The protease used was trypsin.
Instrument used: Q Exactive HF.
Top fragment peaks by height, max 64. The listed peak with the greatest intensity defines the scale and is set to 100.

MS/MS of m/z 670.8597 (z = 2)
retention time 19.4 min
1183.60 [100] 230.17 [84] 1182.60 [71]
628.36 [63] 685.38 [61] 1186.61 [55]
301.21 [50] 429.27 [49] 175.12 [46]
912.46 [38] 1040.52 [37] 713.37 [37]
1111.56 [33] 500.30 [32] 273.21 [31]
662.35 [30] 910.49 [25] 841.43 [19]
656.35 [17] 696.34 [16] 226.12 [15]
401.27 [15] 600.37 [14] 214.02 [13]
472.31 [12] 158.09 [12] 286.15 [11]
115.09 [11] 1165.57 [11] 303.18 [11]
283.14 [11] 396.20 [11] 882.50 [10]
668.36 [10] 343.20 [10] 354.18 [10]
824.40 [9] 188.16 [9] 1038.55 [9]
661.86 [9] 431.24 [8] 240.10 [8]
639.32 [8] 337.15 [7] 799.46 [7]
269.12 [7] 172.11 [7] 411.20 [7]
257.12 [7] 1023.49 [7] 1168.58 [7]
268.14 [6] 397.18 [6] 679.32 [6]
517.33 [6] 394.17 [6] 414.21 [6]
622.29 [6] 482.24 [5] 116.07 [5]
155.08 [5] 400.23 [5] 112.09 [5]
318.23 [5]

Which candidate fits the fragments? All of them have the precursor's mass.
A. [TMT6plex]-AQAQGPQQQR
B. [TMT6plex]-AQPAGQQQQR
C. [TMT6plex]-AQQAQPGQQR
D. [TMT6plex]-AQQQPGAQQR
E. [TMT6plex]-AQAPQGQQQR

Choose A, [TMT6plex]-AQAQGPQQQR.

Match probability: 0.99
Peak assignments: imm R-NH3 112.09 | internal-GP 155.08 | y1-NH3 158.09 | y1 175.12 | internal-PQ 226.12 | intact tag 230.17 | internal-QQ 257.12 | a1 273.21 | internal-QGP 283.14 | y2-NH3 286.15 | b1 301.21 | y2 303.18 | internal-PQQ 354.18 | a2 401.27 | internal-QGPQ 411.20 | y3-NH3 414.21 | b2 429.27 | y3 431.24 | a3 472.31 | internal-PQQQ 482.24 | b3 500.30 | a4 600.37 | b4 628.36 | y5-NH3 639.32 | y5 656.35 | p-H2O++ 661.86 | p-NH3++ 662.35 | b5-NH3 668.36 | b5 685.38 | y6-NH3 696.34 | y6 713.37 | y7-NH3 824.40 | y7 841.43 | a7 882.50 | b7 910.49 | y8 912.46 | y9-NH3 1023.49 | b8 1038.55 | y9 1040.52